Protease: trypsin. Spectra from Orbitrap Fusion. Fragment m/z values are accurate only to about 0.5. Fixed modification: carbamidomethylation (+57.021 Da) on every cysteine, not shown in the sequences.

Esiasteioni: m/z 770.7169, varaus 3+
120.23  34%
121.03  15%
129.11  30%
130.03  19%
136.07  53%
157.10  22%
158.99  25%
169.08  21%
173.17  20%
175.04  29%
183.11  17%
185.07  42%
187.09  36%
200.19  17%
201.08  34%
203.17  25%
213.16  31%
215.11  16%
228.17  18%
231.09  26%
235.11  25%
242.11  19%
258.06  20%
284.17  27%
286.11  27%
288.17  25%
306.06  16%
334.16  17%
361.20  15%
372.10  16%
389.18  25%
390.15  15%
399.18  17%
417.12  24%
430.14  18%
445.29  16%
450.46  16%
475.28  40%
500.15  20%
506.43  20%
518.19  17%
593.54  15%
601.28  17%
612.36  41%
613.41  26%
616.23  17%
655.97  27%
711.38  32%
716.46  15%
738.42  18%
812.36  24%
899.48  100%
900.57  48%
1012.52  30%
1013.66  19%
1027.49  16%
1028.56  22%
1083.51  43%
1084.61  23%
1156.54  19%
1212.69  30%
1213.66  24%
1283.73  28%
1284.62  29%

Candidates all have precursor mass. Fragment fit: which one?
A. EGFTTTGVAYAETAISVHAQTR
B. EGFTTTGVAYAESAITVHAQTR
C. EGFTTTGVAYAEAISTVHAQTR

EGFTTTGVAYAEAISTVHAQTR, labeled C.

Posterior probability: 0.99
What each peak is:
* 120.23 = immonium F
* 136.07 = immonium Y
* 157.10 = y1-H2O
* 169.08 = b2-H2O
* 175.04 = y1
* 187.09 = b2
* 306.06 = a3
* 334.16 = b3
* 417.12 = b4-H2O
* 450.46 = y8++
* 475.28 = y4
* 518.19 = b5-H2O
* 612.36 = y5
* 711.38 = y6
* 812.36 = y7
* 899.48 = y8
* 900.57 = y8 M+1
* 1012.52 = y9
* 1013.66 = y9 M+1
* 1027.49 = b10
* 1083.51 = y10
* 1084.61 = y10 M+1
* 1212.69 = y11
* 1213.66 = y11 M+1
* 1283.73 = y12